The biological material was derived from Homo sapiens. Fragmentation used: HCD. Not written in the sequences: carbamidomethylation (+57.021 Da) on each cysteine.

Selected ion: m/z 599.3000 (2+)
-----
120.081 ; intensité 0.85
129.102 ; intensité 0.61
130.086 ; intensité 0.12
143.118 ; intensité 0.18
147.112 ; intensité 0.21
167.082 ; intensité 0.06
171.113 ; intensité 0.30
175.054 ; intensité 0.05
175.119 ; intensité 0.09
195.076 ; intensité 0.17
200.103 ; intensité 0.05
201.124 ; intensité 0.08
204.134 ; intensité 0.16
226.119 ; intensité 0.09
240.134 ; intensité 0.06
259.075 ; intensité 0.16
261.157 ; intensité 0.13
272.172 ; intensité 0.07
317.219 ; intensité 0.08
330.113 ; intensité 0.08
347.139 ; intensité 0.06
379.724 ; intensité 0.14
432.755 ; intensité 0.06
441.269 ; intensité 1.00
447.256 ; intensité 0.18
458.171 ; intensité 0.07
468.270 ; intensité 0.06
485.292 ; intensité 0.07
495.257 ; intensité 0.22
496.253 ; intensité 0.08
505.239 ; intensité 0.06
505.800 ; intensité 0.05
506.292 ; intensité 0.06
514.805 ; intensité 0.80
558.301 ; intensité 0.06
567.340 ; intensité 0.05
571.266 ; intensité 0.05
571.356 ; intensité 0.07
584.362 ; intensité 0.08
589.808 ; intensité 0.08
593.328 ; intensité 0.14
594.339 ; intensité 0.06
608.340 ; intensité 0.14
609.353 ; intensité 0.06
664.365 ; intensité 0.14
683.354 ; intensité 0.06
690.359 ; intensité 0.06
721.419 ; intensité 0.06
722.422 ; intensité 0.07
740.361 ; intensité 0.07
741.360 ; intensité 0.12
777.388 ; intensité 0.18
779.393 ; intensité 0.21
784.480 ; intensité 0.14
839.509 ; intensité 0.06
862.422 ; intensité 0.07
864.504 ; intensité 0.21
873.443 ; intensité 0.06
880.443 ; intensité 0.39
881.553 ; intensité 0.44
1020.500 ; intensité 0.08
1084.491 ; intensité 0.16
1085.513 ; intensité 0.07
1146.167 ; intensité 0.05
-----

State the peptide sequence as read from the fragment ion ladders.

Neutral precursor mass: 1196.585 Da, from m/z 599.3000 at charge 2+.

y series, C-terminal end first, starting from the mass of water plus a proton (19.018):
y1 147.112: +128.094 = K
y2 204.134: +57.022 = G
y3 317.219: +113.085 = L/I
y5 593.328: +276.109 = a gap that could be E + F
y6 664.365: +71.037 = A
y7 779.393: +115.028 = D
y8 880.443: +101.050 = T
y10 1084.491: +204.048 = a gap that could be G + M(+15.99)
End of the y ladder to MH+: 113.10 = L/I

That gives L[204.048]TDA[276.109]LGK; these steps do not settle the rest. L stands for leucine or isoleucine, which have the same mass.

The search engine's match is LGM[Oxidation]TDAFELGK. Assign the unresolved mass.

Gap 204.048 -> GM[Oxidation] (204.057)
Gap 276.109 -> FE (276.111)
Peptide mass: 1196.575 Da (calculated).

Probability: 0.90
Explained peaks:
m/z 120.081: imm. F
m/z 129.102: y1-H2O
m/z 130.086: y1-NH3
m/z 143.118: a2
m/z 147.112: y1
m/z 171.113: b2
m/z 204.134: y2
m/z 317.219: y3
m/z 505.239: y9-H2O++
m/z 593.328: y5
m/z 664.365: y6
m/z 779.393: y7
m/z 862.422: y8-H2O
m/z 880.443: y8
m/z 1020.500: y10-CH4SO
m/z 1084.491: y10